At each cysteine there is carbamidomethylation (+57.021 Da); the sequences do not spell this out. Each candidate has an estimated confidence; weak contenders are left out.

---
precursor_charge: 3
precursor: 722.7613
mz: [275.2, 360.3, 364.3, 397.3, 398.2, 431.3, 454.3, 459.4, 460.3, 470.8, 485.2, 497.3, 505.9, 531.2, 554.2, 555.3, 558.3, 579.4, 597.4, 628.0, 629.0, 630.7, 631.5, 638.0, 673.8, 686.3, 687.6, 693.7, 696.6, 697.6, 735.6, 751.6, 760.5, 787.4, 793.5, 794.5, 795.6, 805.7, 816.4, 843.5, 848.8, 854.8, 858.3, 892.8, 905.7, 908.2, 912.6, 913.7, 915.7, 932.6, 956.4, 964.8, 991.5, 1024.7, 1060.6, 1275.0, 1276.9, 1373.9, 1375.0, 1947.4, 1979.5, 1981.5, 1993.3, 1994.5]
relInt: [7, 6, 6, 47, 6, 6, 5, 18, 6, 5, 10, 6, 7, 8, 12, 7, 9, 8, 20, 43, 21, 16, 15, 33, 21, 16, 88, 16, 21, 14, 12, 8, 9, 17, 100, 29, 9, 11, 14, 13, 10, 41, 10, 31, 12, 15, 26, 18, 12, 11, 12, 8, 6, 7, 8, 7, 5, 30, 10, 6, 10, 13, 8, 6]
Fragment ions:
597.4: y5
696.6: y6 +V
793.5: y7 +P
397.3: y7^2+
892.8: y8 +V
1060.6: y10 +PA
531.2: y10^2+
628.0: y12^2+ +PP
854.8: y16^2+
932.6: y18^2+ +GV
360.3: b3 +(+26)-LYG
459.4: b4 +V
558.3: b5 +V
912.6: b8 +LKL
554.2: b10^2+ +PP
1275.0: b12 +PA
638.0: b12^2+
1373.9: b13 +V
687.6: b13^2+
275.2: a2
431.3: a4
579.4: y11^2+ or y5-18
460.3: b4 isotope
794.5: y7 isotope
913.7: b8 isotope
1375.0: b13 isotope
Ranked matches:
1. (+26)-LYGVVLKLPPPAVPVTASYR: 85%
Calculated monoisotopic mass: 2165.2612 Da
Share of listed intensity explained: 61%
Order taken from the database: L1-Y2, L6-L8, P11-A12, T16-R20

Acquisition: In terms of species, the sample is from Arabidopsis thaliana. Proteins were subjected to digestion with trypsin. Measurements were performed with LTQ Orbitrap Velos as the instrument. MS2 resolution: low (0.5 m/z tolerance).